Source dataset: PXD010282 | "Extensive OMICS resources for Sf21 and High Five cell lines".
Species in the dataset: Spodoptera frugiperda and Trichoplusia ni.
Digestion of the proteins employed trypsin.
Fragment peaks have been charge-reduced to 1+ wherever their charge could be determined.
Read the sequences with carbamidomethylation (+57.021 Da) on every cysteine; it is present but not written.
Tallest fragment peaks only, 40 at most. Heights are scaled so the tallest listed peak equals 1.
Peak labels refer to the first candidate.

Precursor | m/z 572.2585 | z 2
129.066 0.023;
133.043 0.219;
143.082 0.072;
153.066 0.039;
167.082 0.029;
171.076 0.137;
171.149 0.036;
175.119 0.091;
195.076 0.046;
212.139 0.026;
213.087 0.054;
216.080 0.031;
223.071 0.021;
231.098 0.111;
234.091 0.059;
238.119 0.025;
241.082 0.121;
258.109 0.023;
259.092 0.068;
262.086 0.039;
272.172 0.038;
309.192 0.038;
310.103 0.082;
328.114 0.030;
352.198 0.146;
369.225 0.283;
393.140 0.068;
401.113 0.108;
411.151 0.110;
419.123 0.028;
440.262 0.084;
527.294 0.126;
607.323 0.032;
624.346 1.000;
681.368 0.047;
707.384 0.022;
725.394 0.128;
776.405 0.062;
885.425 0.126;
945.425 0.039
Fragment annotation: {"y1": 175.119, "y2": 272.172, "y3": 369.225, "y4": 440.262, "y5": 527.294, "y6": 624.346, "y7": 725.394, "y8": 885.425, "b2": 259.092, "b3": 419.123, "y3-NH3": 352.198, "y6-NH3": 607.323, "y7-H2O": 707.384, "b2-H2O": 241.082, "b3-H2O": 401.113, "a2": 231.098, "internal CT-CO": 234.091, "internal CT": 262.086, "Imm-C(cam)": 133.043}
Putative IDs:
#1 EECTPSAPPR, very high
PTMs: only the fixed ones; Formula: C46H74N14O18S; Theoretical neutral mass: 1142.5026 Da; Share of listed intensity explained: 73%; Cleavages seen: 8 of 9; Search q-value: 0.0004; Source protein: Rac GTPase-activating protein 1 (LOC118269484, A0A9R0EK64); Residues whose order the peaks leave open: none